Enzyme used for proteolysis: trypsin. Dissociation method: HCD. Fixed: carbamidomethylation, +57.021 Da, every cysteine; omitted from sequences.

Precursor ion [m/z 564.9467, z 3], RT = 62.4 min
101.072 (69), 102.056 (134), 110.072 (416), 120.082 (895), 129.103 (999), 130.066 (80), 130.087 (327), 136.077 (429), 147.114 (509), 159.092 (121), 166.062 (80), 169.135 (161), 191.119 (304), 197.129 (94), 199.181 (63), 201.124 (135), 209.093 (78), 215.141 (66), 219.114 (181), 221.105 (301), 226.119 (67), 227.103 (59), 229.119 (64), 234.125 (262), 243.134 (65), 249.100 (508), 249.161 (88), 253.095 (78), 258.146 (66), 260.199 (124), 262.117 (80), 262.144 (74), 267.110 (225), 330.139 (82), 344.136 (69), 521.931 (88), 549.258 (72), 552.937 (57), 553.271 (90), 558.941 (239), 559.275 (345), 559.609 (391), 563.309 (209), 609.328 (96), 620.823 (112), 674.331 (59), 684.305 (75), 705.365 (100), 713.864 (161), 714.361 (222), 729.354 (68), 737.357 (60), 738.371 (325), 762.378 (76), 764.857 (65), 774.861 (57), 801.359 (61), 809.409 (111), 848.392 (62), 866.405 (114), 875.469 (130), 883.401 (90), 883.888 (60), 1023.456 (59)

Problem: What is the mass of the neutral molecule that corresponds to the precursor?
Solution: The value is 1691.818 Da, the product of (m/z − 1.00728) and 3.

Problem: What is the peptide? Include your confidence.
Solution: EHWDHLLERTNDK (prob. 99%)

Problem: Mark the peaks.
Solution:
ion	m/z
a1	102.056
H immonium	110.072
y1-H2O	129.103
y1-NH3	130.087
y1	147.114
W immonium	159.092
b3²⁺	227.103
b2-H2O	249.100
y2	262.144
b2	267.110
b5-H2O²⁺	344.136
y12³⁺	521.931
precursor-H2O³⁺	558.941
precursor-NH3³⁺	559.275
precursor-NH3³⁺ M+1	559.609
y9²⁺	563.309
y10²⁺	620.823
y11²⁺	713.864
y11²⁺ M+1	714.361
y6	762.378
b12-H2O²⁺	764.857
y7	875.469